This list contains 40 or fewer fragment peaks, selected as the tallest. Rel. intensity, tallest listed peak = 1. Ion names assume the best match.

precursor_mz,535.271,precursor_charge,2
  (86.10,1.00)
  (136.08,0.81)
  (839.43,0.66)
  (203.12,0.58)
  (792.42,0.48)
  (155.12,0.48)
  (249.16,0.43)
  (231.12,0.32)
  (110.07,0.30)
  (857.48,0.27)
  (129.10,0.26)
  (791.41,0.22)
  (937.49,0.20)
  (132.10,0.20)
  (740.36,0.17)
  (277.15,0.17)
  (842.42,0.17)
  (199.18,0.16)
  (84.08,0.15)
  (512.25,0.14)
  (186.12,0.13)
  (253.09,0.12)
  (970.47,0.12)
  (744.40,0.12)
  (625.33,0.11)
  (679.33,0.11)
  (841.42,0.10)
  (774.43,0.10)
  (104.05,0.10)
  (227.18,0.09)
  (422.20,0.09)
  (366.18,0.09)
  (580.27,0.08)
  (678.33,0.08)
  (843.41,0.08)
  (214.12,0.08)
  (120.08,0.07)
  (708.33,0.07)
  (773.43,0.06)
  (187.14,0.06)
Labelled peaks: 132.10 (y1); 512.25 (y4); 625.33 (y5); 740.36 (y6); 839.43 (y7); 970.47 (y8); 231.12 (b2); 203.12 (a2); 253.09 (int HD); 366.18 (int DIH); 86.10 (imm L/I); 104.05 (imm M); 110.07 (imm H)
Call: VMVDIHDQL [near certain, 99%]
Molecular formula: C46H76N12O15S | Theoretical neutral mass: 1068.5274 Da | Order not fixed by the main ion series: H6-Q8

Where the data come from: The biological material was derived from Homo sapiens. The sample: run type: fraction series; strain: SK-N-MC expressing HLA-A*02:01; material: cells; health: Ewing sarcoma; treatment: interferon gamma; dose: 100 IU/mL; time: 24 h; extract: HLA class I peptides (bb7.2 immunoprecipitation); fraction: 9. Undigested sample; no protease applied. Mass spectrometer Orbitrap Fusion, fragmentation HCD.